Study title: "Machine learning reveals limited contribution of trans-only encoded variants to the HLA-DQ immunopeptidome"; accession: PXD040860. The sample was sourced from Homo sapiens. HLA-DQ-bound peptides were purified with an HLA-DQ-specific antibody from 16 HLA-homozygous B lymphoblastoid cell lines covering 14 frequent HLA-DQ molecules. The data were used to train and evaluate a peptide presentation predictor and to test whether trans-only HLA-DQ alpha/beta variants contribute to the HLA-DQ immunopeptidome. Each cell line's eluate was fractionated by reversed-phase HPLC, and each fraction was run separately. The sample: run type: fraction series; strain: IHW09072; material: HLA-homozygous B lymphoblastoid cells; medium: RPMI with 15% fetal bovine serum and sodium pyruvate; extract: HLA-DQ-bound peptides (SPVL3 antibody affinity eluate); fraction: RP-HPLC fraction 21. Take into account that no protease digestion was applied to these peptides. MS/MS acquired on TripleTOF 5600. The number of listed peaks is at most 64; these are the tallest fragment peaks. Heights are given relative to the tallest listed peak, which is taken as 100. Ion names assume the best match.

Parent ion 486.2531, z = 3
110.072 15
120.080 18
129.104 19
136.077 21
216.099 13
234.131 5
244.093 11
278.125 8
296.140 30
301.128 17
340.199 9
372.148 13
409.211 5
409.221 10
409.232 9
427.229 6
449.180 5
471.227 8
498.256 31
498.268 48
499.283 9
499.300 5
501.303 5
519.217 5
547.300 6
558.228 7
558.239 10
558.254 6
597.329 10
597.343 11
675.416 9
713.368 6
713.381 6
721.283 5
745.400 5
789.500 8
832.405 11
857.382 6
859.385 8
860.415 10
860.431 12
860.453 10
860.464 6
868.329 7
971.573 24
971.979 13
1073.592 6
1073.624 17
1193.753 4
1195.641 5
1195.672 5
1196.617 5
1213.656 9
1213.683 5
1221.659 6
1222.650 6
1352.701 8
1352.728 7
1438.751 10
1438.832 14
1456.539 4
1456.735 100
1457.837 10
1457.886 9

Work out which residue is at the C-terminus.
A (alanine).

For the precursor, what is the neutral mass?
1455.737 Da = 3 × (m/z − 1.00728).

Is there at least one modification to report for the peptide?
The answer is no.

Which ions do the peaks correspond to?
340.199: y3; 427.229: y4; 498.268: y5; 597.329: y6; 1213.656: y11; 244.093: b2; 372.148: b3; 471.227: b4; 713.368: b6; 860.431: b7; 409.221: y4-18; 1195.672: y11-18; 216.099: a2; 110.072: H immonium; 120.080: F immonium

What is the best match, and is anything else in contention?
NEQVKNFVASHIA 99%